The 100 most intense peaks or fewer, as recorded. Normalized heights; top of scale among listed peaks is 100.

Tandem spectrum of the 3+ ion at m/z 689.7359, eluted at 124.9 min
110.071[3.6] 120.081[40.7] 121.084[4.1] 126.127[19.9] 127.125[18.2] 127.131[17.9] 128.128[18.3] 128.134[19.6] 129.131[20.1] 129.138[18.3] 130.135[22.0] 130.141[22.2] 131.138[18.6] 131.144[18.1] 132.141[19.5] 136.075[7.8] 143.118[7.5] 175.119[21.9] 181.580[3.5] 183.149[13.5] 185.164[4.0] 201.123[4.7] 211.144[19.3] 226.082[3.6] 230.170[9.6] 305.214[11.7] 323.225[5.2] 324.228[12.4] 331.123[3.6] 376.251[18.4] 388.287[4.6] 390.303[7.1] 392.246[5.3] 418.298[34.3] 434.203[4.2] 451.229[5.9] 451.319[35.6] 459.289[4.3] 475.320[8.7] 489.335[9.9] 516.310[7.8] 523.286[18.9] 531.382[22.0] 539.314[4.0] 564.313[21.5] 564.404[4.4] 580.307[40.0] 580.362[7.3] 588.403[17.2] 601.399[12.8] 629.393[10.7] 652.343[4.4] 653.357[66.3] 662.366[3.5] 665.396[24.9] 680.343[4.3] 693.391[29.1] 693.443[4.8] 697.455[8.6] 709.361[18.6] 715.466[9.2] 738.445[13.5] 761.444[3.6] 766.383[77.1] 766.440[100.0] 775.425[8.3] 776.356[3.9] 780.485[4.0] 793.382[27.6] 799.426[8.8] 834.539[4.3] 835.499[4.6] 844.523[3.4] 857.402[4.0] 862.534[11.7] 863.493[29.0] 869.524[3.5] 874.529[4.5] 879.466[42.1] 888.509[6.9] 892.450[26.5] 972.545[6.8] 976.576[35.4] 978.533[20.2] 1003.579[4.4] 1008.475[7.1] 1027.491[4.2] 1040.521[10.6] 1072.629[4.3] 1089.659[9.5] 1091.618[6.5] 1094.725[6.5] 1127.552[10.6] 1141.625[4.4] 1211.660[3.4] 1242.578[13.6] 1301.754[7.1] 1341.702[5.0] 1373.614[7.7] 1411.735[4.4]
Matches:
#1 (+304.21)-SFNIPLLVLGGGGYTVR (near certain)
Molecular formula: C90[13C]7H156N22[15N]2O25 | Precursor mass error: +0.5 ppm | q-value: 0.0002 | Protein: Histone deacetylase 3 (Hdac3, O88895) | Species: Mus musculus | Order not fixed by the main ion series: G12-V16
Assigned peaks:
766.44  b4+
766.38  y8+
653.36  b3+
879.47  y9+
120.08  imm. F
976.58  b6+
863.49  b5+
130.14  tag reporter
130.14  tag reporter
175.12  y1+
978.53  y10+
129.13  tag reporter
126.13  tag reporter
128.13  tag reporter
132.14  tag reporter
211.14  IP internal
709.36  y7+
131.14  tag reporter
129.14  tag reporter
128.13  tag reporter
127.13  tag reporter
131.14  tag reporter
127.13  tag reporter
183.15  IP-CO internal
738.45  a4+
324.23  IPL internal
305.21  cleaved tag
1089.66  b7+
136.08  imm. Y
1301.75  y13+
1091.62  y11+
392.25  b1+
201.12  TV internal
835.50  a5+
652.34  y6+
1072.63  b7-NH3+
121.08  imm. F isotope
539.31  b2+

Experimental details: Material from Mus musculus was analysed. Sample conditions: material: chondrocytes; extract: total protein (unenriched); fraction: 05. Cleaved with trypsin. Recorded on Orbitrap Fusion Lumos.